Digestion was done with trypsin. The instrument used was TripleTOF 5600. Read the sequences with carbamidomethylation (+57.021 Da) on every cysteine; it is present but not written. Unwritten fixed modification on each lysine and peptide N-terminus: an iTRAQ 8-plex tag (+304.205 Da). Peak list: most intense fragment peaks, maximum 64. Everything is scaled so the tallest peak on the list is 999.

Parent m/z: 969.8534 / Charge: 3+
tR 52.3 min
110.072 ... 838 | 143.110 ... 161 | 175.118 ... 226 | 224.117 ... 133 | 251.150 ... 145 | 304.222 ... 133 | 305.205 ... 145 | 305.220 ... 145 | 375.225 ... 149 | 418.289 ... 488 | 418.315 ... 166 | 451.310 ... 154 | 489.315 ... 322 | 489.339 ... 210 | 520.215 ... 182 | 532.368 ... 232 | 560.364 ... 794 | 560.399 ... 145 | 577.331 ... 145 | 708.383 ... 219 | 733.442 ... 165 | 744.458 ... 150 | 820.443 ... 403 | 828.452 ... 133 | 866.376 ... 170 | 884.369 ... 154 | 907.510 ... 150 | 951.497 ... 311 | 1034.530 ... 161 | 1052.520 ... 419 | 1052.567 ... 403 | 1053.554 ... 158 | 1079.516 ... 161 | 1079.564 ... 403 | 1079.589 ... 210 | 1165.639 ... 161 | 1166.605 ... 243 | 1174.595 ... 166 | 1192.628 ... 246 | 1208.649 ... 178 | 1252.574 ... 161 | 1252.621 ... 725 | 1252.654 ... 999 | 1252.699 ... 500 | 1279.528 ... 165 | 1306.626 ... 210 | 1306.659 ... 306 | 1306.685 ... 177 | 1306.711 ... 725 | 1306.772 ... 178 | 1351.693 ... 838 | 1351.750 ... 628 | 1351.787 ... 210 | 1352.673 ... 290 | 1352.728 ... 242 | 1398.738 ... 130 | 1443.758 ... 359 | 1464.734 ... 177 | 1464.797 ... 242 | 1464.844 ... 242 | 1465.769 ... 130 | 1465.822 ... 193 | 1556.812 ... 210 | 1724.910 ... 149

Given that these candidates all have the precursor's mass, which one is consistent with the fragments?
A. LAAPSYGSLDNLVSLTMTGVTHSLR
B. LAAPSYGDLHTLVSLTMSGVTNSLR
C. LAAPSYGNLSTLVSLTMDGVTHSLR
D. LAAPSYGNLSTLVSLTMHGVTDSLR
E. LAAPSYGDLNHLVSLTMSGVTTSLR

E; LAAPSYGDLNHLVSLTMSGVTTSLR. Matched fragment ions of the b and y series: 7 for A, 9 for B, 8 for C, 8 for D and 21 for E.

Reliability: very high
Annotation: 175.118 y1; 577.331 y5; 820.443 y8; 951.497 y9; 1052.520 y10; 1165.639 y11; 1252.654 y12; 1351.750 y13; 1464.797 y14; 1174.595 y22^2+; 418.289 b1; 489.339 b2; 560.364 b3; 744.458 b5; 907.510 b6; 1079.564 b8; 1192.628 b9; 1306.685 b10; 1443.758 b11; 1556.812 b12; 828.452 b13^2+; 1034.530 y10-H2O; 1724.910 b14-H2O; 532.368 a3; 251.150 internal HL; 110.072 immonium H